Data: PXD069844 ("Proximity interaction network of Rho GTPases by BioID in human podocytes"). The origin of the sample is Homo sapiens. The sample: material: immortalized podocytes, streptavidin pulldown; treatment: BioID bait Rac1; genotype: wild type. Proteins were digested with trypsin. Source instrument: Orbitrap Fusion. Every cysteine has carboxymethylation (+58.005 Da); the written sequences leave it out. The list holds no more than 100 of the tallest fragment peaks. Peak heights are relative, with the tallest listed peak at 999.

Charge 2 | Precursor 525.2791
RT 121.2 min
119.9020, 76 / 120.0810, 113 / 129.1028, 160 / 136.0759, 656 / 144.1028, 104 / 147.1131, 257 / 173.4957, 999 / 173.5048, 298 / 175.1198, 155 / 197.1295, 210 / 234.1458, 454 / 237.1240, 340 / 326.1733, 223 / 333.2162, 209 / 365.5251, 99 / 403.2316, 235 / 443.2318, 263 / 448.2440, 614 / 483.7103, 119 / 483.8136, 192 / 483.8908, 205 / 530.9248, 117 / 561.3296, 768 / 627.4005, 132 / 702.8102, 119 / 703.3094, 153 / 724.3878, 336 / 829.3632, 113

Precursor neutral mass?
Neutral mass: 1048.544 Da; formula: (m/z − 1.00728) × 2.

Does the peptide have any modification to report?
Yes. The peptide carries the following: cyclisation to pyroglutamate on the N-terminus.

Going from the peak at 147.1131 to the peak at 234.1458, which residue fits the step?
Subtraction gives 87.0327, which matches the residue mass of serine (S) (87.0320).

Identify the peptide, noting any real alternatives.
[Gln->pyro-Glu]-QLTYLDVSK
Match probability: 99%
Alternative assignments: none found

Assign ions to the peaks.
129.1028 y1-H2O; 136.0759 Y immonium; 147.1131 y1; 197.1295 a2; 234.1458 y2; 326.1733 b3; 333.2162 y3; 448.2440 y4; 561.3296 y5; 724.3878 y6

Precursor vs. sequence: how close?
m/z calculated: 525.2793. Resulting error: -0.4 ppm.

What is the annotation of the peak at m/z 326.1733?
For m/z 326.1733, the assignment is b3: the first 3 residues (QLT), charge 1+.

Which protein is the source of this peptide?
Erbin (ERBIN, Q96RT1), residues 231 to 239.

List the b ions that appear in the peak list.
b3.